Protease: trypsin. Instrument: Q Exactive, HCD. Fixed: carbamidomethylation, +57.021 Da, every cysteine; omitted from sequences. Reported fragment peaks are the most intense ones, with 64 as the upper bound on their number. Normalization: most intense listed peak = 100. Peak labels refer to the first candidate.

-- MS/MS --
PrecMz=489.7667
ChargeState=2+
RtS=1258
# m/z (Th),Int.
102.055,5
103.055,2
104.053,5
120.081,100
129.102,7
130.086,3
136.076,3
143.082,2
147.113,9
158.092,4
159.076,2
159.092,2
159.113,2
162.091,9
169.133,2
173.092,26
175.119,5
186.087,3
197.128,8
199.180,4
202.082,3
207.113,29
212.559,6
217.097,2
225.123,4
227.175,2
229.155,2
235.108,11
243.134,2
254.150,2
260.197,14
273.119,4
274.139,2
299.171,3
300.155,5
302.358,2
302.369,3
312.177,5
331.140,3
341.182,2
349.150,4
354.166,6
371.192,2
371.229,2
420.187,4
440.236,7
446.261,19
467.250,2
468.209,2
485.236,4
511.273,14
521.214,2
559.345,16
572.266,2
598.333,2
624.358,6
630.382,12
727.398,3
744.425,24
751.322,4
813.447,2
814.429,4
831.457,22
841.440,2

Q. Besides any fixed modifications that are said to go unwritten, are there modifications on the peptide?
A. The answer is no.

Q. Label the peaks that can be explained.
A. 120.08 = imm. F, 207.11 = a2, 744.43 = y7, 831.46 = y8, 446.26 = y4, 559.35 = y5, 260.20 = y2, 630.38 = y6, 235.11 = b2, 147.11 = y1, 129.10 = y1-H2O, 300.16 = int. IGE, 102.06 = imm. E, 273.12 = int. SNA, 420.19 = b4, 225.12 = int. EI-H2O, 814.43 = y8-NH3, 349.15 = b3, 158.09 = int. NA-CO, 727.40 = y7-NH3, 299.17 = int. NAI, 130.09 = y1-NH3, 186.09 = int. NA, 202.08 = int. SN, 331.14 = b3-H2O, 813.45 = y8-H2O, 371.19 = int. AIGE, 217.10 = b2-H2O, 371.23 = y3-H2O, 243.13 = int. EI

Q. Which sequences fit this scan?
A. FSNAIGEIK
How sure: very strong, 99%

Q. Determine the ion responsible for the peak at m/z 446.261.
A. That's y4 at m/z 446.261, in other words the last 4 residues (GEIK), charge 1+.

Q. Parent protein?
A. S41 family peptidase (JBJ86_08450, A0A130SFW9), residues 49 to 57; it is shared, with other genes numbering 4.